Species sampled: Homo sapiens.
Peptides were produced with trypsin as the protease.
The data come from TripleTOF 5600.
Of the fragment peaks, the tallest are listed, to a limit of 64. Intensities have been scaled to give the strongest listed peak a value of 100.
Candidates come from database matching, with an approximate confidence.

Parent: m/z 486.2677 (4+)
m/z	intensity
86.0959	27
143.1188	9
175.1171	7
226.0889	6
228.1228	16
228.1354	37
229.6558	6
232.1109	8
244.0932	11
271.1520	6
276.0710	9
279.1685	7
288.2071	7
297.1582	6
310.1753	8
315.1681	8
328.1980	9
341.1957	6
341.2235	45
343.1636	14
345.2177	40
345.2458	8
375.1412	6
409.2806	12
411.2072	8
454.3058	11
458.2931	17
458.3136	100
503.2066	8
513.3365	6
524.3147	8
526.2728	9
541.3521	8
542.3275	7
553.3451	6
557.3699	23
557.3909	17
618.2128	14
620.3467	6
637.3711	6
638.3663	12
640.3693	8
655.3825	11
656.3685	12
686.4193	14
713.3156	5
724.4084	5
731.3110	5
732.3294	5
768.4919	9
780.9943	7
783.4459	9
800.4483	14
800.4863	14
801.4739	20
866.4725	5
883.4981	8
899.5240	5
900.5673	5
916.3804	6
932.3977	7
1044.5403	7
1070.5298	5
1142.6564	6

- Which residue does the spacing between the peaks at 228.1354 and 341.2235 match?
  The gap is 113.0881, which matches leucine or isoleucine (L/I), residue mass 113.0841.

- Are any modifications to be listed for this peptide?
  Modified: yes (carbamidomethylation on C9).

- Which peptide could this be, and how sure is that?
  LNIISNLDC(+57.02)VNEVIGIR [near certain, 99%]

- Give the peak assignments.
  175.12: y_1, 288.21: y_2, 345.22: y_3, 458.31: y_4, 229.66: y_4++, 557.37: y_5, 686.42: y_6, 800.45: y_7, 899.52: y_8, 228.14: b_2, 341.22: b_3, 454.31: b_4, 655.38: b_6, 883.50: b_8, 328.20: y_3-NH3, 783.45: y_7-NH3, 524.31: b_5-NH3, 637.37: b_6-H2O, 866.47: b_8-NH3, 244.09: internal NE, 297.16: internal ISN-H2O, 315.17: internal ISN, 343.16: internal NLD, 86.10: Imm-L/I